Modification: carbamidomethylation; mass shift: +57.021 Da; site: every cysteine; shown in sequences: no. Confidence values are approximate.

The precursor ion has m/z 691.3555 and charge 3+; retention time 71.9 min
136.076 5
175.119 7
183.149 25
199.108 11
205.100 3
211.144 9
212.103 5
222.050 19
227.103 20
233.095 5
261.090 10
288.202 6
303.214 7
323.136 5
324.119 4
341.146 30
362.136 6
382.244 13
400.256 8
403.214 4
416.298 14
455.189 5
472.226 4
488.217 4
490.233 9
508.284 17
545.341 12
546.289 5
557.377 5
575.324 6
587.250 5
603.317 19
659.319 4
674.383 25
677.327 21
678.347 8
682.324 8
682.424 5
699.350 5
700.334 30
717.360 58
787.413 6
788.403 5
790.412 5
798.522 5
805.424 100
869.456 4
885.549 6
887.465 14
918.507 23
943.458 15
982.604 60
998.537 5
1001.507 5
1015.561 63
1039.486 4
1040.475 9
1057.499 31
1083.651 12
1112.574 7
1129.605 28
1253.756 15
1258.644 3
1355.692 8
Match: KTMEINPENPIMEELRK
Assignment confidence: very high
Elemental formula: C88H150N24O29S2
Calculated mass: 2071.0442 Da
Share of listed intensity explained: 74%
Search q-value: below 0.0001
Neutral mass: 2071.045 Da
Order taken from the database: K1-E4, R16-K17
Labelled peaks: 805.424 is y_6 | 1015.561 is y_8 | 717.360 is b_6 | 1057.499 is b_9 | 700.334 is b_6-NH3 | 341.146 is internal-NPE | 1129.605 is y_9 | 674.383 is y_5 | 183.149 is internal-PI-CO | 918.507 is y_7 | 227.103 is internal-PE | 603.317 is b_5 | 508.284 is y_8²⁺ | 943.458 is b_8 | 416.298 is y_3 | 545.341 is y_4 | 199.108 is internal-PE-CO | 261.090 is internal-ME | 211.144 is internal-PI | 1040.475 is b_9-NH3 | 490.233 is b_4 | 678.347 is y_11²⁺ | 1355.692 is y_11 | 682.324 is internal-PENPIM | 1112.574 is y_9-NH3 | 303.214 is y_2 | 362.136 is internal-TME | 575.324 is a_5 | 787.413 is y_6-H2O | 788.403 is y_6-NH3 | 455.189 is internal-NPEN | 323.136 is internal-NPE-H2O | 212.103 is internal-NP | 233.095 is internal-TM | 699.350 is b_6-H2O | 998.537 is y_8-NH3 | 472.226 is b_8²⁺ | 1039.486 is b_9-H2O | 403.214 is y_6²⁺ | 488.217 is internal-MEIN | 205.100 is internal-TM-CO | 1258.644 is y_10

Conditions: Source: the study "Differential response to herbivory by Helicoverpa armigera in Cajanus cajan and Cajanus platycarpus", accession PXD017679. Sample: Cajanus cajan. Leaf proteomes of pod borer susceptible Cajanus cajan and resistant wild relative Cajanus platycarpus are compared after Helicoverpa armigera herbivory. The design likely includes control and herbivore-fed leaves at time points such as 96 h. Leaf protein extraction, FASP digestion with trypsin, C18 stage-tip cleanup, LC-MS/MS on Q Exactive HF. Recorded for this sample: material: leaf. The protease here was trypsin. The instrument was Q Exactive HF.